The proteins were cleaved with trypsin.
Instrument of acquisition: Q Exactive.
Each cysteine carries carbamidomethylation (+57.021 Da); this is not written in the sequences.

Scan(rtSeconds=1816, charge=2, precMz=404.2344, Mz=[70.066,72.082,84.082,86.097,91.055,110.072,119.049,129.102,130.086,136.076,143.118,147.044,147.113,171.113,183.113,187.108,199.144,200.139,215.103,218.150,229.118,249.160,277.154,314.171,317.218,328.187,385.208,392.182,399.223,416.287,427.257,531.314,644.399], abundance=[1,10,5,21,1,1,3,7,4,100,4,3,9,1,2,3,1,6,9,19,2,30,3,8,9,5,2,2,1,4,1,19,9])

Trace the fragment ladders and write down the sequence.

Taking the precursor at m/z 404.2344 with its charge of 2+, we get a neutral mass of 806.454 Da.

y fragments, read from the C-terminus, starting with one water and one proton (19.018):
y1 147.113: +128.095 = K
y2 218.150: +71.037 = A
y3 317.218: +99.068 = V
y4 416.287: +99.069 = V
y5 531.314: +115.027 = D
y6 644.399: +113.085 = L/I
Subtract the last y ion from the whole peptide (MH+): 163.06 = Y

Beginning at a proton (1.007), read the b ions from the N-terminus:
b2 277.154: +276.147 = maybe L/I + Y; order not shown
b3 392.182: +115.028 = D

The peptide YLDVVAK is the match, with a theoretical mass of 806.454 Da. The steps do not tell L from I, so the letters chosen there are not shown by the ladders.

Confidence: 0.99
Peak labels:
mz,ion
147.113,y1+
218.150,y2+
317.218,y3+
416.287,y4+
531.314,y5+
644.399,y6+
277.154,b2+
392.182,b3+
129.102,y1-H2O+
130.086,y1-NH3+
200.139,y2-H2O+
249.160,a2+
143.118,int VA-CO
171.113,int VA
187.108,int DV-CO
199.144,int VV
215.103,int DV
229.118,int LD
314.171,int DVV
328.187,int LDV
385.208,int DVVA
427.257,int LDVV
72.082,imm(V)
84.082,imm(K-NH3)
86.097,imm(L/I)
136.076,imm(Y)